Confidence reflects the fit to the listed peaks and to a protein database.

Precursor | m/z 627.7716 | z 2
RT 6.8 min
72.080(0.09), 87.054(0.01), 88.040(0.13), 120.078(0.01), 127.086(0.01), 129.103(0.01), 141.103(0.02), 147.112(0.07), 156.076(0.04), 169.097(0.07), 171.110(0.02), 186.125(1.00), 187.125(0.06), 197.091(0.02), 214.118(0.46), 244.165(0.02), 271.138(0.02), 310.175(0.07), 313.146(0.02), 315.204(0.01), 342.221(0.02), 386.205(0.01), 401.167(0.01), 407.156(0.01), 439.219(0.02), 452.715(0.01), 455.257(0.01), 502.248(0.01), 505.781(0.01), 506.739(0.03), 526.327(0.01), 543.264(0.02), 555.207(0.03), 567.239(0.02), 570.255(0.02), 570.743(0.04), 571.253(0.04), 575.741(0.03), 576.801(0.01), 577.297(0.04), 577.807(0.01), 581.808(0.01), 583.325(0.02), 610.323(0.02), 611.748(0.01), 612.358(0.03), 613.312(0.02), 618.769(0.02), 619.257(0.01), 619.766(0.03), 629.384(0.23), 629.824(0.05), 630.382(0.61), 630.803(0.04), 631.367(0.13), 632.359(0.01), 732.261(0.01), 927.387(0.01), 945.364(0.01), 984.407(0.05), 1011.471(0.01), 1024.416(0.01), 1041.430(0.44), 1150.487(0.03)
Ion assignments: 72.08 = immonium V; 87.05 = a1; 129.10 = y1-H2O; 147.11 = y1; 186.13 = a2; 197.09 = b2-NH3; 214.12 = b2; 271.14 = b3; 310.18 = y2; 439.22 = y3; 570.26 = y4; 570.74 = y10++; 571.25 = b6; 618.77 = p-H2O++; 619.26 = p-NH3++; 927.39 = y7; 945.36 = b9; 984.41 = y8; 1024.42 = y9-NH3; 1041.43 = y9
Ranked matches:
  NVGGENNMEYK (99%)
Formula: C51H79N15O20S; Intensity explained: 55%; Bonds covered: 9 of 10; Neutral mass: 1253.529 Da

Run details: Sample organism: Methylotuvimicrobium alcaliphilum 20Z. Experimental condition: material: cells; medium: Pi medium with methane. Digestion: trypsin. MS used: 6550 iFunnel Q-TOF LC/MS.